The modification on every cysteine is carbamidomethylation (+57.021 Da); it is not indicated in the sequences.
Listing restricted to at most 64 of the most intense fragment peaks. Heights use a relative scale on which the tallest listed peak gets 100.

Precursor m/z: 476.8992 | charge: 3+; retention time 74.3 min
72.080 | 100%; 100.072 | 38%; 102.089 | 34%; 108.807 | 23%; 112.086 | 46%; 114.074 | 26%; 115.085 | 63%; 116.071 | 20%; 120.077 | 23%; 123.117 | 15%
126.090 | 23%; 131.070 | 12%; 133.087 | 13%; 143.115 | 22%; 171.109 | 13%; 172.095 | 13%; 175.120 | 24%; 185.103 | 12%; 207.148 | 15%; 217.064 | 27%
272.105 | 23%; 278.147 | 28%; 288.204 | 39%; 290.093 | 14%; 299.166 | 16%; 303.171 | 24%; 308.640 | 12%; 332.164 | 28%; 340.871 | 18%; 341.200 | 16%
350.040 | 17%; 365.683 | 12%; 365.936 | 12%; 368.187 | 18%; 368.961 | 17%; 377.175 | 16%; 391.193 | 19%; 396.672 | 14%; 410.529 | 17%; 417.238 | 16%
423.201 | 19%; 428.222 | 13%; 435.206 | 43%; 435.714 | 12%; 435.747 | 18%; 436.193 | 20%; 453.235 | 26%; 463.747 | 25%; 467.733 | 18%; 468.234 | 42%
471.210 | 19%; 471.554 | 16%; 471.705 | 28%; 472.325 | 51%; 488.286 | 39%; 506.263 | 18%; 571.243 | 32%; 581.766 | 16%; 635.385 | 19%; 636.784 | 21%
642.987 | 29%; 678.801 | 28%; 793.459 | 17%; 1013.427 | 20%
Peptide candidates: not identified
Precursor neutral mass: 1427.676 Da

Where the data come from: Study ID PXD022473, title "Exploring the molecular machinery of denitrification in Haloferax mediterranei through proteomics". Material from Haloferax mediterranei ATCC 33500 was analysed. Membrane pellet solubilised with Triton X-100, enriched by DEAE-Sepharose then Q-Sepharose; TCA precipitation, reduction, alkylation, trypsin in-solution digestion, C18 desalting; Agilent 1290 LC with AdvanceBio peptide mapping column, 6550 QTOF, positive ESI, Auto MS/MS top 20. Sample details: strain: R-4 (ATCC 33500); material: membrane fraction (detergent micelles); genotype: wild type; treatment: anaerobic with 50 mM nitrate (denitrifying); time: 6 days anaerobic incubation; medium: 20% salt water with 0.5% yeast extract; extract: Triton X-100 solubilised membrane proteins; method: reversed-phase peptide LC, positive ESI QTOF, Auto MS/MS. The digest was prepared with trypsin. Fragmentation | CID.